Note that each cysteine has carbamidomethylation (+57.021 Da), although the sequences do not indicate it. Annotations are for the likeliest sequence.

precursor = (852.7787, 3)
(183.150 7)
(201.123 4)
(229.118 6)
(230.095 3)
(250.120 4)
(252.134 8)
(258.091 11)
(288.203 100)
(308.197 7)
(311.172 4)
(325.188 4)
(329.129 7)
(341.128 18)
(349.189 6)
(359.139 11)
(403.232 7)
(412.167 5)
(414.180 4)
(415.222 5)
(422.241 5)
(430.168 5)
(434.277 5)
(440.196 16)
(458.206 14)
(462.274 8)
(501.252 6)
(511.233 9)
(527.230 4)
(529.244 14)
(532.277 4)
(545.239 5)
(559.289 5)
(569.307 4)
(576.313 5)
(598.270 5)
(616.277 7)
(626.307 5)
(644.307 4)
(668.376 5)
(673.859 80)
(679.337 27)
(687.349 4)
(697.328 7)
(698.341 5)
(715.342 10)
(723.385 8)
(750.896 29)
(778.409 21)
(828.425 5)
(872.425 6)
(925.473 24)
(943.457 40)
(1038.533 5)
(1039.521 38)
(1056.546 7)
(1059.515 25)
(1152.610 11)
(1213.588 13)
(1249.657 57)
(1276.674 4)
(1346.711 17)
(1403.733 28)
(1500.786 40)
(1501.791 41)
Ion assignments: 201.123: int. TV | 229.118: int. LD | 230.095: int. PC-28 | 252.134: int. PGP | 258.091: int. PC | 288.203: y2 | 308.197: int. PPI | 325.188: int. PIN | 329.129: b3 | 341.128: int. PCT-18 | 349.189: int. PGPP | 359.139: int. PCT | 403.232: y3 | 412.167: b4-18 | 415.222: int. SVLD | 422.241: int. PPIN | 458.206: int. PCTV | 462.274: int. PGPPI | 501.252: a5 | 511.233: b5-18 | 529.244: b5 | 532.277: y4 | 545.239: int. PCTVS | 569.307: int. PPINF | 576.313: int. PGPPIN | 598.270: b6-18 | 616.277: b6 | 644.307: int. PCTVSV | 668.376: int. PPINFV | 673.859: y11^2+ | 679.337: y5 | 687.349: a7 | 697.328: b7-18 | 715.342: b7 | 750.896: y13^2+ | 778.409: y6 | 828.425: b8 | 925.473: y7 | 943.457: b9 | 1038.533: b10-18 | 1039.521: y8 | 1056.546: b10 | 1152.610: y9 | 1249.657: y10 | 1346.711: y11 | 1403.733: y12 | 1500.786: y13 | 1501.791: y13 M+1
Plausible peptides:
1. APCTVSVLDIPGPPINFVFEDIR: confident, 99%
Modified residues: only the fixed ones
Elemental formula: C117H182N28O34S
Error: +1.9 ppm

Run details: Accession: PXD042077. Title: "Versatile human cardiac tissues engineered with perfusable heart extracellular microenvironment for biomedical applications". The sample is from Sus scrofa domesticus. The sample: material: decellularized heart extracellular matrix hydrogel. Protease: trypsin. Spectra were recorded on Q Exactive HF using HCD fragmentation.